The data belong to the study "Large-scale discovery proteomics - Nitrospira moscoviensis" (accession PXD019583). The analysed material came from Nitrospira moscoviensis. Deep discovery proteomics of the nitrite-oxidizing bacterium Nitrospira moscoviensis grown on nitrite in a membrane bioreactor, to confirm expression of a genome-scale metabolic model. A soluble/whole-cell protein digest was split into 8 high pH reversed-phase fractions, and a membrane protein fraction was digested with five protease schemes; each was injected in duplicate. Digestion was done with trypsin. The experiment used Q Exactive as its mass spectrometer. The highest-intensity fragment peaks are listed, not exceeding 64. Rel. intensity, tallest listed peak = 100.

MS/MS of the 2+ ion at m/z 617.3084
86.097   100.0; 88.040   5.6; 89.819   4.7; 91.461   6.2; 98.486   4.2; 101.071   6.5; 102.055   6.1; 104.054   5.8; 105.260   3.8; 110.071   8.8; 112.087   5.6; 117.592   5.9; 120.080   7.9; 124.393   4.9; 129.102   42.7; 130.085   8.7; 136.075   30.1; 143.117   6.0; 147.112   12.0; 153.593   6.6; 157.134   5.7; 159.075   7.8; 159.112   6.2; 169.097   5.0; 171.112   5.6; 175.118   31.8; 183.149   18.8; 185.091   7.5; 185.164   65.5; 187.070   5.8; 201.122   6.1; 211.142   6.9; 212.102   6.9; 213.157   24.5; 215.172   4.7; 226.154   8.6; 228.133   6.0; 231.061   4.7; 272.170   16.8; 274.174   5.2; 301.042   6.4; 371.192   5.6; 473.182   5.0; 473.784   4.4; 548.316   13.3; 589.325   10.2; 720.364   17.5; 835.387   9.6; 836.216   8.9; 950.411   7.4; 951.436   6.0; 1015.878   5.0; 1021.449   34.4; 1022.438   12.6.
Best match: LVADDMTEALR
Assignment confidence: very high
Modifications: none | Chemical formula: C51H88N14O19S | Mass error: -3.9 ppm | Source protein: Glycoside hydrolase 15-related protein (NITMOv2_4215, A0A0K2GIA9) | Protein positions: 496-506 | Measured neutral mass: 1232.602 Da | Order not shown by the fragments: L1-V2, T7-L10
Peak annotations: 86.10 (immonium L/I) | 88.04 (immonium D) | 102.06 (immonium E) | 104.05 (immonium M) | 112.09 (immonium R-NH3) | 143.12 (internal-VA-CO) | 159.08 (internal-AD-CO) | 171.11 (internal-VA) | 175.12 (y1) | 185.16 (a2) | 187.07 (internal-AD) | 213.16 (b2) | 231.06 (internal-DD) | 589.33 (y5) | 720.36 (y6) | 835.39 (y7) | 950.41 (y8) | 1021.45 (y9)